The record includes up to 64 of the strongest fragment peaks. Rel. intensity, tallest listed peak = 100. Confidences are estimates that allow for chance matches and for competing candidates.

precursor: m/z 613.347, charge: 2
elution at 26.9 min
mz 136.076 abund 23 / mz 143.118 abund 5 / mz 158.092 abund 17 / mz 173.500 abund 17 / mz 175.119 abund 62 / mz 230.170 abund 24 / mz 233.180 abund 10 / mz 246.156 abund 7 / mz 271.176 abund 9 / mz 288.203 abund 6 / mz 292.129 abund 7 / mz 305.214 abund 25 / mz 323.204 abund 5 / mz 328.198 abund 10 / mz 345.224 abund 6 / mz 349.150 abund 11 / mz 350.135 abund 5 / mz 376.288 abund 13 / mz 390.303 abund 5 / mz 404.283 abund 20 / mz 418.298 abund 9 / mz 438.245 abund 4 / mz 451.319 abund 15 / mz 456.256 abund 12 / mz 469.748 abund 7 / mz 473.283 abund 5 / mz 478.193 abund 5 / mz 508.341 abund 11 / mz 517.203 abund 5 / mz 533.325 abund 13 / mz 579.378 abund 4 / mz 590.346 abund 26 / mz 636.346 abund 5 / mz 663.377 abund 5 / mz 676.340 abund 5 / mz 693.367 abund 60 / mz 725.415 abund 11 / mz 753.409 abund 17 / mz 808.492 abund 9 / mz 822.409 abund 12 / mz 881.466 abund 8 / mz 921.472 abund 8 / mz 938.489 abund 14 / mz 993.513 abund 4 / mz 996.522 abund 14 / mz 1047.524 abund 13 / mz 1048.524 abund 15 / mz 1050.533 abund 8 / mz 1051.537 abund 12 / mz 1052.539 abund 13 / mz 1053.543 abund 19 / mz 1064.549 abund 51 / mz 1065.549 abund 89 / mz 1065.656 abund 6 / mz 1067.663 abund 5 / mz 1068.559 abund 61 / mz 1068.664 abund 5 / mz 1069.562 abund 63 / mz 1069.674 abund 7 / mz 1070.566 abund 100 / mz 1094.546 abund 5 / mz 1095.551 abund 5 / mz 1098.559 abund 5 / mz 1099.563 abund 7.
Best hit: [TMTpro]-VEGYQGLR
P(correct): 0.60
Other contenders: [TMTpro]-VEGYQLGR (prob. 0.10); none of these (prob. 0.30)
Labelled peaks (best match): imm Y 136.076 | y1-NH3+ 158.092 | y1+ 175.119 | y2-NH3+ 271.176 | y2+ 288.203 | tag ion 305.214 | y3-NH3+ 328.198 | y3+ 345.224 | int(GYQ) 349.150 | int(EGY) 350.135 | a1+ 376.288 | b1+ 404.283 | y4-NH3+ 456.256 | y4+ 473.283 | int(EGYQ) 478.193 | b2+ 533.325 | b3+ 590.346 | y5+ 636.346 | y6-NH3+ 676.340 | y6+ 693.367 | a4+ 725.415 | b4+ 753.409 | y7+ 822.409 | b5+ 881.466 | b6+ 938.489

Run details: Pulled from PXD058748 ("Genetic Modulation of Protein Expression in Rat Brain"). Sample organism: Rattus norvegicus. Sample conditions: material: whole brain. The digesting enzyme was trypsin. Instrument: Orbitrap Fusion; fragmentation: HCD.